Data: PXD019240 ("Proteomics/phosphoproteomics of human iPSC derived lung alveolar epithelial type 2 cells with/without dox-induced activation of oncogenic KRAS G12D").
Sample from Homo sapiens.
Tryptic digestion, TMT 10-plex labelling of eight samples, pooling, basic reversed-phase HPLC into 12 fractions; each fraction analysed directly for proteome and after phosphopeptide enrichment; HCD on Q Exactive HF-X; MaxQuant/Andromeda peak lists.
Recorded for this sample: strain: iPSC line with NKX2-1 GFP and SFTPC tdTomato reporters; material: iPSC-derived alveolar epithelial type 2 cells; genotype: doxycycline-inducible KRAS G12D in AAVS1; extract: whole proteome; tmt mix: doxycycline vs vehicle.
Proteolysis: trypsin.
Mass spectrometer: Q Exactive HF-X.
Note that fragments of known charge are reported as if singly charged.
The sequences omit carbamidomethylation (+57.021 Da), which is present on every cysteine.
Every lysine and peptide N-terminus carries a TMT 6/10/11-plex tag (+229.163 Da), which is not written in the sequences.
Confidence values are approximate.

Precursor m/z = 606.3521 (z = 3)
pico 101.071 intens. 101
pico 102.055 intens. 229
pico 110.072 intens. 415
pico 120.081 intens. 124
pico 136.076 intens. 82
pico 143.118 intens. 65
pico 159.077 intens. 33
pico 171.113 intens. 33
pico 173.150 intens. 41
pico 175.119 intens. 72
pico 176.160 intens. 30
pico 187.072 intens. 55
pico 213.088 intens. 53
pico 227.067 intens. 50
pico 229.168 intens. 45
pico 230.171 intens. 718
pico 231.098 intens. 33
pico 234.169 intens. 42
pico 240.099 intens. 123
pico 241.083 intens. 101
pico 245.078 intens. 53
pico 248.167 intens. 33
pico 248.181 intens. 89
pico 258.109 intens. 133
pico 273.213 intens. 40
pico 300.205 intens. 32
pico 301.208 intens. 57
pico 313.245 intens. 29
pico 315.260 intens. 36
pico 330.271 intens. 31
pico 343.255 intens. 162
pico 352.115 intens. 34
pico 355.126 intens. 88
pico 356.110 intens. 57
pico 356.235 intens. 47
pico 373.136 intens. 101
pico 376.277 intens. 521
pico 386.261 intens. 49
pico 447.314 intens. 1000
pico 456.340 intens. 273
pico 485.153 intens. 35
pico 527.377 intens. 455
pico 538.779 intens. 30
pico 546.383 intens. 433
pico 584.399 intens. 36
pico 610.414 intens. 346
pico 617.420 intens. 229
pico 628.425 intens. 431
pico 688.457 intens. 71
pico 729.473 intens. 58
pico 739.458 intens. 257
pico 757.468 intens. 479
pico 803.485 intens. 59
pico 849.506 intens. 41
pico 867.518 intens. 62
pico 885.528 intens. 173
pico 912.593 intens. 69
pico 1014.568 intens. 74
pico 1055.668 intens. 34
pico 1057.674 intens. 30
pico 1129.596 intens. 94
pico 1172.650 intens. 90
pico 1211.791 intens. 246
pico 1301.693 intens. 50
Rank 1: LLATEQEDAAVAK, 99%
Mods: only the fixed ones | Molecular formula: C74[13C]8H139N17[15N]2O26 | Share of listed intensity explained: 77% | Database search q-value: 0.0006 | From protein: Ribosome-binding protein 1 (RRBP1, Q9P2E9) | Location: 708-720 | Organism: Homo sapiens | Neutral mass: 1816.034 Da
Peak annotations: y1 = 376.277, y2 = 447.314, y3 = 546.383, y4 = 617.420, y5 = 688.457, y6 = 803.485, b1 = 343.255, b2 = 456.340, b3 = 527.377, b4 = 628.425, b5 = 757.468, b6 = 885.528, b7 = 1014.568, b8 = 1129.596, b4-H2O = 610.414, b5-H2O = 739.458, b6-H2O = 867.518, a1 = 315.260, a5 = 729.473, AV-CO internal = 143.118, DA-CO internal = 159.077, AV internal = 171.113, DA internal = 187.072, TE-H2O internal = 213.088, ED-H2O internal = 227.067, TE internal = 231.098, EQ-H2O internal = 240.099, ED internal = 245.078, EQ internal = 258.109, QED-H2O internal = 355.126, QED internal = 373.136, Q immonium = 101.071, E immonium = 102.055, cleaved tag = 230.171